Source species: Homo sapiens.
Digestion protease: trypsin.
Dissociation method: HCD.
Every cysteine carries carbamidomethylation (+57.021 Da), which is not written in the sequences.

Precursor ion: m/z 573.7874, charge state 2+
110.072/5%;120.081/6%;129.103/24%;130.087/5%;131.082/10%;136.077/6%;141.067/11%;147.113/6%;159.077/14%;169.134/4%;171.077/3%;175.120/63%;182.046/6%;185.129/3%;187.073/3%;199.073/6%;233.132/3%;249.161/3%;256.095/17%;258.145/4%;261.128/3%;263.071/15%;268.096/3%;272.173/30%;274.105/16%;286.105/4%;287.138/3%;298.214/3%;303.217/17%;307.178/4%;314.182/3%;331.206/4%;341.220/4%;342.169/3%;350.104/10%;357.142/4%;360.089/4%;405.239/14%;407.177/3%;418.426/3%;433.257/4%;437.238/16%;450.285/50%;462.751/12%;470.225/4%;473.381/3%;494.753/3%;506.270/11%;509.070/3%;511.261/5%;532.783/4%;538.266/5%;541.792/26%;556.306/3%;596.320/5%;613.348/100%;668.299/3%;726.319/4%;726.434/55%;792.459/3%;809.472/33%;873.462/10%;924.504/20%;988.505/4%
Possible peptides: {"ASDM[Oxidation]LYFKR": "99%"}
Modified residues: oxidation on M4
Elemental formula: C51H79N13O15S
Explained intensity: 74%
Protein: Huntingtin-interacting protein 1-related protein (HIP1R, O75146)
Protein positions: 267-275
Organism: Homo sapiens
Stretches of unproven order: none
Peak identities: imm. F (120.081) | a2 (131.082) | imm. Y (136.077) | b2-H2O (141.067) | b2 (159.077) | y1 (175.120) | internal M[Oxidation]L-CO (233.132) | b3-H2O (256.095) | internal M[Oxidation]L (261.128) | internal DM[Oxidation] (263.071) | b3 (274.105) | y2 (303.217) | y4++ (307.178) | internal SDM[Oxidation] (350.104) | b4-CH4SO (357.142) | y6-CH4SO++ (405.239) | y3-NH3 (433.257) | y6++ (437.238) | y3 (450.285) | y7-CH4SO++ (462.751) | b5-CH4SO (470.225) | y7++ (494.753) | y8-CH4SO++ (506.270) | y8++ (538.266) | y4-NH3 (596.320) | y4 (613.348) | y5 (726.434) | y6-CH4SO (809.472) | y6 (873.462) | y7-CH4SO (924.504) | y7 (988.505)